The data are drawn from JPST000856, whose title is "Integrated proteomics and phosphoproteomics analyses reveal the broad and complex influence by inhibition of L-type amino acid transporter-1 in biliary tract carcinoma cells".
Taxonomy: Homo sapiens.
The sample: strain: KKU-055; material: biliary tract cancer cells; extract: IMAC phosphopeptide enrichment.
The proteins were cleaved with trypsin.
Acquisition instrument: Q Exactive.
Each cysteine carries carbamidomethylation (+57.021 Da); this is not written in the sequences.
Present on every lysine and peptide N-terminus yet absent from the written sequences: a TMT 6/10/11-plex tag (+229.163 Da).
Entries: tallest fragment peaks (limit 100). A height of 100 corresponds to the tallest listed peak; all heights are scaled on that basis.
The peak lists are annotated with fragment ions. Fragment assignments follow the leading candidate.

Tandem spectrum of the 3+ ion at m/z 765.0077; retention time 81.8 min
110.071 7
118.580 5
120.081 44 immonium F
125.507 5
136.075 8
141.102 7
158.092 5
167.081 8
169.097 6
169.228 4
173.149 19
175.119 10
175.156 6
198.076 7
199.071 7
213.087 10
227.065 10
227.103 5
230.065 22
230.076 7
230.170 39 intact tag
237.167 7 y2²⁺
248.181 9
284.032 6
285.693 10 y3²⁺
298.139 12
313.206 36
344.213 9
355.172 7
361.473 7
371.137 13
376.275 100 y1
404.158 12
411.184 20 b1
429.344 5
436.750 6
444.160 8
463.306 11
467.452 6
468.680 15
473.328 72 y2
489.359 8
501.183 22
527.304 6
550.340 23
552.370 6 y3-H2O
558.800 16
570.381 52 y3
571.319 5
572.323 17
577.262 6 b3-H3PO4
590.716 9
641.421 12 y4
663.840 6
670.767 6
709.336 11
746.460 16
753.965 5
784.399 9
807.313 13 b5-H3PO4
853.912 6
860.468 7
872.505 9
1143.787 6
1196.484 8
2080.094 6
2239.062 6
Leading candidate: T[Phospho]PS[Phospho]DDEEDNLFAPPK 99%
Modifications: phosphorylation on T1 and phosphorylation on S3
Calculated mass: 2292.0006 Da
Precursor error: +0.3 ppm
Backbone bonds with an ion: 5 of 14
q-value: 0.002
Measured neutral mass: 2292.001 Da
Residues whose order the peaks leave open: P2-F11